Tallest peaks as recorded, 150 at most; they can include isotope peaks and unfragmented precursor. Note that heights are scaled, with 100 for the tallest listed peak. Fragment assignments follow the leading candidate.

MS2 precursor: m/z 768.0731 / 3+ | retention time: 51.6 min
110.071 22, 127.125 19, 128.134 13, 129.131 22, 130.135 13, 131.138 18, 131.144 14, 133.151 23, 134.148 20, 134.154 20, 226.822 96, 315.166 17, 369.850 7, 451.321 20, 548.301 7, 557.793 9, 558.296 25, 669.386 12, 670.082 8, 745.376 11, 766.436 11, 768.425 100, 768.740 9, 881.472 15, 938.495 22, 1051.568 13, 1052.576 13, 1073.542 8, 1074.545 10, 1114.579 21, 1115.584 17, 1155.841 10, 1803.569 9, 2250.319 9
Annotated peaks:
* 133.151 = tag reporter
* 129.131 = tag reporter
* 110.071 = Imm-H
* 938.495 = b6
* 1114.579 = y7
* 134.148 = tag reporter
* 451.321 = y1
* 134.154 = tag reporter
* 127.125 = tag reporter
* 131.138 = tag reporter
* 1115.584 = y7 13C
* 881.472 = b5
* 131.144 = tag reporter
* 1051.568 = b7
* 1052.576 = b7 13C
* 128.134 = tag reporter
* 130.135 = tag reporter
* 766.436 = b4
* 557.793 = y7^2
ID: (tmtpro)-YNLADGIHPNEEGHK(tmtpro)
Certainty: highly likely
Next best: none
Elemental formula: C89[13C]14H158N24[15N]4O31 | Explained intensity: 49% | Bond coverage: 6 of 14 | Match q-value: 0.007 | From protein: Lipase/acylhydrolase domain protein (Bd0340, Q6MQW3) | Species: Bdellovibrio bacteriovorus | Measured neutral mass: 2301.197 Da | Residues whose order the peaks leave open: Y1-A4, P9-H14

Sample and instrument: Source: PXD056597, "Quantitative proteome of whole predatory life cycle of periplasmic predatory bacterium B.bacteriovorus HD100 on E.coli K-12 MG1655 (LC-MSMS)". The biological material was derived from Bdellovibrio bacteriovorus HD100. The sample: strain: HD100 and K-12 MG1655; material: cell pellet; genotype: wild type; medium: Ca/HEPES buffer. Digestion of the proteins employed trypsin. The peptides were measured on Orbitrap Fusion Lumos.